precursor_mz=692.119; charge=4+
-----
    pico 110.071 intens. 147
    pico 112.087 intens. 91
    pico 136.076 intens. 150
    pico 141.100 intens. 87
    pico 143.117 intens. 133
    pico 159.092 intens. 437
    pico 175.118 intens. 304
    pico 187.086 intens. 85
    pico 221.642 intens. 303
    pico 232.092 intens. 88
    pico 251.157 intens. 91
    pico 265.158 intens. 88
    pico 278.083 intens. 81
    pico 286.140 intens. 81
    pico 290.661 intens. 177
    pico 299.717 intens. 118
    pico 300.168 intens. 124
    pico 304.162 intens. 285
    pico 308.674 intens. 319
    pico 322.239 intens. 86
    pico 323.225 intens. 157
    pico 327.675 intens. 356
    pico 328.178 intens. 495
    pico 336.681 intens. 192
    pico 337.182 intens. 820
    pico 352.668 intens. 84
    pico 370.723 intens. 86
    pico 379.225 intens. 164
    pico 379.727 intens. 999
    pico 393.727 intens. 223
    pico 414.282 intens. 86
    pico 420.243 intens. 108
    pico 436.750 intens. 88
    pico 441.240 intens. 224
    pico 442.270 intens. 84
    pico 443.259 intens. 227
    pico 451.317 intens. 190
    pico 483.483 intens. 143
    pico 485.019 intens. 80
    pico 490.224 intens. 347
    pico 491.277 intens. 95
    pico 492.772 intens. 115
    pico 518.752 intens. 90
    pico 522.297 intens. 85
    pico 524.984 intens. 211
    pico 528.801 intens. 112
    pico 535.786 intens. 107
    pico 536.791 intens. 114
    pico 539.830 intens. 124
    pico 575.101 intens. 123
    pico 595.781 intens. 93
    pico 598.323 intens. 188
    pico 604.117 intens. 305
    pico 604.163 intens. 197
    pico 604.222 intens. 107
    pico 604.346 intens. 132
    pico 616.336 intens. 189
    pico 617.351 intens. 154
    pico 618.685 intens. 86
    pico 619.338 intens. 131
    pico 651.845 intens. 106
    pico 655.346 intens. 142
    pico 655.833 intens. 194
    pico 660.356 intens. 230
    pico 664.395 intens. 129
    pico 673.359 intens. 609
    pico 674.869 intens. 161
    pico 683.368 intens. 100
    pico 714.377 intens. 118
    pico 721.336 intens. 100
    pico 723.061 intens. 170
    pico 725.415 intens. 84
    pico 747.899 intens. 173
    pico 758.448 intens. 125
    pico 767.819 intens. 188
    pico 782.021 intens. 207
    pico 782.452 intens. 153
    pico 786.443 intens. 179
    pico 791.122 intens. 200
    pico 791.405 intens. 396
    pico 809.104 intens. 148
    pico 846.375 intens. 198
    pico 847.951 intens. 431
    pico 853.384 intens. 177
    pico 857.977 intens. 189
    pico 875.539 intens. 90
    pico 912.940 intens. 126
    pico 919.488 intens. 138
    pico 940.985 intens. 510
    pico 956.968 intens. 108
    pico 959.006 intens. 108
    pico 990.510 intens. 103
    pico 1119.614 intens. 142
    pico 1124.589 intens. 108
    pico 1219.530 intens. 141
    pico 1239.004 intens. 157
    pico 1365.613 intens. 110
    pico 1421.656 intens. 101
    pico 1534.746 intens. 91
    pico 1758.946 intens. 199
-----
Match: [TMTpro]-HSSGIVADLSEQSLK[TMTpro]DGEER [near certain]
Formula: C104[13C]14H195N29[15N]4O42
Theoretical neutral mass: 2764.4488 Da
Intensity explained: 40%
Bonds covered: 14 of 19
Source protein: Protein phosphatase 1 regulatory subunit 7 (PPP1R7, Q15435)
Residues: 35-54
Order not fixed by the main ion series: A7-D8, S13-D16, G17-E18
Peak assignments: 175.118 -> y1; 304.162 -> y2; 490.224 -> y4; 619.338 -> y8++; 683.368 -> y9++; 747.899 -> y10++; 791.405 -> y11++; 847.951 -> y12++; 940.985 -> y14++; 990.510 -> y15++; 442.270 -> b1; 221.642 -> b1++; 265.158 -> b2++; 616.336 -> b3; 308.674 -> b3++; 673.359 -> b4; 337.182 -> b4++; 786.443 -> b5; 393.727 -> b5++; 443.259 -> b6++; 598.323 -> b3-H2O; 655.346 -> b4-H2O; 328.178 -> b4-H2O++; 414.282 -> a1; 758.448 -> a5; 232.092 -> internal-SSG; 286.140 -> internal-VAD; 110.071 -> imm H; 112.087 -> imm R-NH3

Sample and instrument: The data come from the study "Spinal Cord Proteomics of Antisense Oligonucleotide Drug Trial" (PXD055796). The sample was taken from Homo sapiens. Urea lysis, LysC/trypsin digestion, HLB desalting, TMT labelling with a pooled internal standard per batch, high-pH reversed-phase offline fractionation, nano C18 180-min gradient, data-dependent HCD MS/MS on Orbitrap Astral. Sample details: run type: fraction series; material: spinal cord tissue; extract: high-pH reversed-phase peptide fraction; fraction: 62. The digest was prepared with trypsin. Precursors were fragmented using HCD; instrument: Orbitrap Astral.